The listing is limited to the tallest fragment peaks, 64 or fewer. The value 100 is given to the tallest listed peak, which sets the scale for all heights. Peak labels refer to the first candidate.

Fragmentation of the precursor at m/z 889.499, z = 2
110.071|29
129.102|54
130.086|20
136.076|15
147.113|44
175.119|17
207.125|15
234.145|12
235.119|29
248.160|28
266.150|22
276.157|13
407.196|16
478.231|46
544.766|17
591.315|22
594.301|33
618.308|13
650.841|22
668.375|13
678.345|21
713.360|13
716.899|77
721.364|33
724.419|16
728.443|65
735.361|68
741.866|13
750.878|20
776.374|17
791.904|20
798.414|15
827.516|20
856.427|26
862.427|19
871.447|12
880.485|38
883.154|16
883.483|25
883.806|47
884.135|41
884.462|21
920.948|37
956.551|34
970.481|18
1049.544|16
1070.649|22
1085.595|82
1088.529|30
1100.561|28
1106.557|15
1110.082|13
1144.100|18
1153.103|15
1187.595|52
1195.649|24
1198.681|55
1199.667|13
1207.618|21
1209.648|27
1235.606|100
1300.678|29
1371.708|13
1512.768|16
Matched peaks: y1 147.113 | y2 234.145 | y14^2+ 728.443 | b6 678.345 | y1-H2O 129.102 | y1-NH3 130.086 | b13-H2O 1300.678 | b13-H2O^2+ 650.841 | precursor-H2O^2+ 880.485 | H immonium 110.071
Matches:
- QGHLNQSLGLAQALISK [fairly high, 90%]
Formula: C77H132N24O24
Matched intensity: 19%
Cleavages seen: 4 of 16
Stretches of unproven order: Q1-H3, L4-Q6, S7-I15

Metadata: Organism of origin: Akkermansia muciniphila ATCC BAA-835. Recorded for this sample: strain: MucT (ATCC BAA-835); material: cells; medium: basal medium; treatment: vehicle control; time: 21 h. Protein cleavage by trypsin. The spectra come from Orbitrap Exploris 480, and fragmentation was by HCD.